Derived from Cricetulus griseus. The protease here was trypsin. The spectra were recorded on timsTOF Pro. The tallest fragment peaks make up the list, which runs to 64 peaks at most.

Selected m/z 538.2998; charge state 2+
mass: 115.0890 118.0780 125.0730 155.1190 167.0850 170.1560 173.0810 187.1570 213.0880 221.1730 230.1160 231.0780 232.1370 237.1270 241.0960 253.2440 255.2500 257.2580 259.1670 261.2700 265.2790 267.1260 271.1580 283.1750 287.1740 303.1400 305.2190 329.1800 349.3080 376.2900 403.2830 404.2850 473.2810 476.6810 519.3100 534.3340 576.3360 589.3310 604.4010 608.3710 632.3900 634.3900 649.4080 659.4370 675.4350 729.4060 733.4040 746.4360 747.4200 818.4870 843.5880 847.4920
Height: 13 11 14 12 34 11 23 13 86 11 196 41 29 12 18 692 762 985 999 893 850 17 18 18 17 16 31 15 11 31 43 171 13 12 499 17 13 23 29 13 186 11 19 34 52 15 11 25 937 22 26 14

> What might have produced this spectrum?
[TMTpro]-VDIDVPN
Estimated probability: 95%

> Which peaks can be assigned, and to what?
b4	747.4200
b2	519.3100
y2	230.1160
b3	632.3900
b1	404.2850
y2-NH3	213.0880
a1	376.2900
a3	604.4010
y3	329.1800
b4-H2O	729.4060

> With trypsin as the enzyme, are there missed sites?
None were missed.

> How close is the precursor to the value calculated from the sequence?
The expected m/z is 538.3014, making the error -2.9 ppm.

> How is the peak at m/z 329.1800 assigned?
The peak at m/z 329.1800 is the ion y3, which here means the last 3 residues (VPN), charge 1+.

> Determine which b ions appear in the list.
b1, b2, b3 and b4.